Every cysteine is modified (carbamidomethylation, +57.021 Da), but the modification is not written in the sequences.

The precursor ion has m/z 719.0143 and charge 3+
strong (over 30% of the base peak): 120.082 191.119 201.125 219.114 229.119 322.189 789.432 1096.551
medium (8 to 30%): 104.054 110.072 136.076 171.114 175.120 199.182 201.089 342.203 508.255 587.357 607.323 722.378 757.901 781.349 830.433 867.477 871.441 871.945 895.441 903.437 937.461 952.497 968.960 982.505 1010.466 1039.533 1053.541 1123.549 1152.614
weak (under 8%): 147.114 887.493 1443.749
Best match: AFMGSM(ox)APGHVADFLVADFR (confidence 0.75); else AFM(ox)GSMAPGHVADFLVADFR (confidence 0.25)
These differ only in where the modification sits.
Source protein: Ketohexokinase (KHK, P50053); Location: 58-77; Taxon: Homo sapiens; Measured neutral mass: 2154.021 Da
Assignments (top candidate): 104.054 (M immonium); 110.072 (H immonium); 120.082 (F immonium); 171.114 (internal-VA); 175.120 (y1); 191.119 (a2); 219.114 (b2); 322.189 (y2); 508.255 (y4); 607.323 (y5); 722.378 (y13++); 757.901 (y14++); 867.477 (y7); 871.441 (y17-CH4SO++); 871.945 (y17-CH4SO++ isotope); 903.437 (y17++); 968.960 (y18++); 982.505 (y8); 1053.541 (y9); 1152.614 (y10); 1443.749 (y13)

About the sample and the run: The sample was prepared from Homo sapiens. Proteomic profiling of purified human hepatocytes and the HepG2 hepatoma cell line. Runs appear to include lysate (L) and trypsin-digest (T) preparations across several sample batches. Experimental condition: method: Q Exactive, LC-MS/MS. Precursor fragmentation: HCD.